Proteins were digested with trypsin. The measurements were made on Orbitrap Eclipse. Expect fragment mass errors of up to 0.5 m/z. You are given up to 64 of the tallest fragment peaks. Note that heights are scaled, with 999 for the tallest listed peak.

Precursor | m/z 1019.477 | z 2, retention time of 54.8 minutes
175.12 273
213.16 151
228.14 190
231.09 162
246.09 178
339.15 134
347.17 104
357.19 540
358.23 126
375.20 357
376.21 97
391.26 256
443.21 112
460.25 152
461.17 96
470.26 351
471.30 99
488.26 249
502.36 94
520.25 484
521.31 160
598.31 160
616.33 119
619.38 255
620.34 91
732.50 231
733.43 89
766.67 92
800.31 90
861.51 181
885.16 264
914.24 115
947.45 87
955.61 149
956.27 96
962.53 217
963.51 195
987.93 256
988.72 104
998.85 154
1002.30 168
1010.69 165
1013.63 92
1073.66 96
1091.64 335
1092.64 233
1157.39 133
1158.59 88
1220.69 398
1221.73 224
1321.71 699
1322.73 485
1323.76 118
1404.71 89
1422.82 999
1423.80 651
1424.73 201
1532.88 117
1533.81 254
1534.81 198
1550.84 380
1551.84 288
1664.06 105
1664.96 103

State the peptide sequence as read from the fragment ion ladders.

At charge 2+, a precursor m/z of 1019.477 gives a neutral mass of 2036.939 Da.

y series | from C-terminus | start H2O + H+ (19.018):
y1 175.12: +156.10 = R
y3 391.26: +216.14 = tentatively D + T, or E + S, order unknown
y4 520.25: +128.99 = E
y5 619.38: +99.13 = V
y6 732.50: +113.12 = L/I
y7 861.51: +129.01 = E
y8 962.53: +101.02 = T
y9 1091.64: +129.11 = E
y10 1220.69: +129.05 = E
y11 1321.71: +101.02 = T
y12 1422.82: +101.11 = T
y13 1550.84: +128.02 = K/Q
What remains between the final y ion and the whole peptide (MH+)? 487.11 = a stretch of undetermined residues

The b series is read from the N-terminus and starts from a proton (1.007):
b? 246.09: +245.08 = tentatively M + N, order unknown
b? 375.20: +129.11 = E
b? 488.26: +113.06 = L/I
b? 616.33: +128.07 = K/Q
b? 947.45: +331.12 = a stretch of undetermined residues

These singly charged ions give only part of the sequence: <gap 245.08>EL(K/Q)TTEETELVE<gap 216.14>R. L stands for leucine or isoleucine, which have the same mass.

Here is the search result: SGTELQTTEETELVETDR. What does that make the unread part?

245.08 = SGT (calculated 245.101)
216.14 = TD (calculated 216.075)
Calculated mass 2036.939 Da; observed 2036.939 Da.

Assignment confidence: high
Identified fragments:
y12 1422.82
y11 1321.71
y12 isotope 1423.80
b4-H2O 357.19
y11 isotope 1322.73
y4 520.25
y10 1220.69
y13 1550.84
b4 375.20
b5-H2O 470.26
y9 1091.64
y13 isotope 1551.84
y1 175.12
y3 391.26
y5 619.38
y13-NH3 1533.81
b5 488.26
y9 isotope 1092.64
y6 732.50
y10 isotope 1221.73
y8 962.53
y13-NH3 isotope 1534.81
b3-H2O 228.14
y7 861.51
b3 246.09
p-H2O(2+) 1010.69
b6-H2O 598.31
y4 isotope 521.31
a5 460.25
b4-H2O isotope 358.23
b6 616.33
a4 347.17
b5-H2O isotope 471.30
b4 isotope 376.21
y4-H2O 502.36
y5 isotope 620.34
y12-H2O 1404.71
y6 isotope 733.43
b9 947.45